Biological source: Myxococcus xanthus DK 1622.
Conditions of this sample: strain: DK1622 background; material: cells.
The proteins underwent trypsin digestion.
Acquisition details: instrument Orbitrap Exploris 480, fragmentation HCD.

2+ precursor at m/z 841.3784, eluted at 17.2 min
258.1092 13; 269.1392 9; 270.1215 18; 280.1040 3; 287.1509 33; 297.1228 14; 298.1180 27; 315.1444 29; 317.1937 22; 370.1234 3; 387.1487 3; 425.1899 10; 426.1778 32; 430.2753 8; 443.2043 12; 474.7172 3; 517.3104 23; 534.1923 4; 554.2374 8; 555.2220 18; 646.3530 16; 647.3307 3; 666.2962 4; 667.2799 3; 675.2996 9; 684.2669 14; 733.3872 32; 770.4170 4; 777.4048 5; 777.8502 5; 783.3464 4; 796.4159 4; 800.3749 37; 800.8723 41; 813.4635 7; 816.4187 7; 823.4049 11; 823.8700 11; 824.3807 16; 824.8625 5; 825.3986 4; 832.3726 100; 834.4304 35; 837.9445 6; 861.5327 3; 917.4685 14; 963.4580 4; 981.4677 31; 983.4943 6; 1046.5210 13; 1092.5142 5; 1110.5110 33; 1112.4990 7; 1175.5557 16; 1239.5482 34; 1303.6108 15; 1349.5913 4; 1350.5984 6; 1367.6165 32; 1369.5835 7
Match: QWQEEM[+15.9949]TSESLAAR (almost certain, 99%)
Mods: oxidation on M6
Elemental formula: C69H108N20O27S
Calculated monoisotopic mass: 1680.7413 Da
Precursor error: +0.5 ppm
Explained intensity: 71%
Backbone bonds with an ion: 10 of 13
Protein's organism: Myxococcus xanthus
Precursor neutral mass: 1680.742 Da
Residues whose order the peaks leave open: Q1-W2, A12-R14
Matched peaks: 258.1092: internal QE | 287.1509: a2 | 298.1180: b2-17 | 315.1444: b2 | 317.1937: y3 | 387.1487: internal QEE | 425.1899: b3-18 | 426.1778: b3-17 | 430.2753: y4 | 443.2043: b3 | 517.3104: y5 | 554.2374: b4-18 | 555.2220: b4-17 | 646.3530: y6 | 675.2996: y12-18(2+) | 684.2669: b5-17 | 733.3872: y7 | 816.4187: y8-18 | 832.3726: precursor-18(2+) | 834.4304: y8 | 917.4685: y9-64 | 963.4580: y9-18 | 981.4677: y9 | 1110.5110: y10 | 1175.5557: y11-64 | 1239.5482: y11 | 1303.6108: y12-64 | 1349.5913: y12-18 | 1350.5984: y12-17 | 1367.6165: y12